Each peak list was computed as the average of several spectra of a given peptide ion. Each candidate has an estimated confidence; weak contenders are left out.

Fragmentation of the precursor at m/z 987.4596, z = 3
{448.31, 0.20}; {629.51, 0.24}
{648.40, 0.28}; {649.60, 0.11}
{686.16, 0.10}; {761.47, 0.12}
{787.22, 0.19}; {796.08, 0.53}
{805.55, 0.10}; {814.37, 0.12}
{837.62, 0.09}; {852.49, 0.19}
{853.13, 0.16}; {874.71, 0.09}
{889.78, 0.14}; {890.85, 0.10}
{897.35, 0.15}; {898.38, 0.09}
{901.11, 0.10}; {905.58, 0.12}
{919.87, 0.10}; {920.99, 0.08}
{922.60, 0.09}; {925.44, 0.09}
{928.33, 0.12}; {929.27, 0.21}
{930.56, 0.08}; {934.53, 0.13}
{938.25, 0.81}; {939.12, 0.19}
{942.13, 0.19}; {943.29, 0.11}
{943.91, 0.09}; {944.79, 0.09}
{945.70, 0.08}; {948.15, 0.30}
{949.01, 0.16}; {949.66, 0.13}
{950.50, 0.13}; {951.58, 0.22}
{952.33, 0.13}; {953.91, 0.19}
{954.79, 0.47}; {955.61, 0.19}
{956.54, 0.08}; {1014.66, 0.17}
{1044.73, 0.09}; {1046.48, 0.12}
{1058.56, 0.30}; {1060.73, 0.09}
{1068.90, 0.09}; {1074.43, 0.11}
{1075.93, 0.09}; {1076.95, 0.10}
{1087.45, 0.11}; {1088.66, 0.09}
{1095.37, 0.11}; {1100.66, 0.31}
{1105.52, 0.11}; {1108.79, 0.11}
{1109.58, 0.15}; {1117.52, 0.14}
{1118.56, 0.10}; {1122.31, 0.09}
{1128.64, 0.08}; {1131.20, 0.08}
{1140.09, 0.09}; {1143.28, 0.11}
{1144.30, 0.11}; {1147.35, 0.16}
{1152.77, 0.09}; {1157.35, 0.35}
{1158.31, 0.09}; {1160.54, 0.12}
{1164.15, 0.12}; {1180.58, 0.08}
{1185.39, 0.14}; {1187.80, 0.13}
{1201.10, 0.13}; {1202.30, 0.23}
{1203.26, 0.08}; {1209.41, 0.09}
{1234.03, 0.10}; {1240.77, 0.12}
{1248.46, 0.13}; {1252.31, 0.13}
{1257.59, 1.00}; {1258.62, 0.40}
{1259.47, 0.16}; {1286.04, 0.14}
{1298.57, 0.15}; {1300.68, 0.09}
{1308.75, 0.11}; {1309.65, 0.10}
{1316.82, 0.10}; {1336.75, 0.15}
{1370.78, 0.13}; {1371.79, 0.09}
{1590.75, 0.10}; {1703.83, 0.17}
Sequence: SEEHSDEIEEIYELPDGNLITVGSER - 90%
Modifications: none | Chemical formula: C125H194N32O51 | Matched intensity: 30% | Species: Plasmodium falciparum | Order taken from the database: S1-E7, I8-E10, Y12-E13, D16-N18, T21-V22, G23-R26
Peak assignments: 448.31 (y4), 648.40 (y6), 686.16 (y13++), 761.47 (y7), 796.08 (b13++), 814.37 (b7), 852.49 (b14++), 874.71 (y8), 901.11 (b15++), 1074.43 (y19++), 1100.66 (b19++), 1157.35 (b20++), 1160.54 (y11), 1185.39 (b10), 1257.59 (y12), 1258.62 (y12 M+1), 1298.57 (b11), 1370.78 (y13), 1371.79 (y13 M+1), 1590.75 (b13), 1703.83 (b14)

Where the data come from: Taxon: Plasmodium falciparum. Precursors were fragmented using CID. The fragment scans are low resolution (about ±0.5 m/z).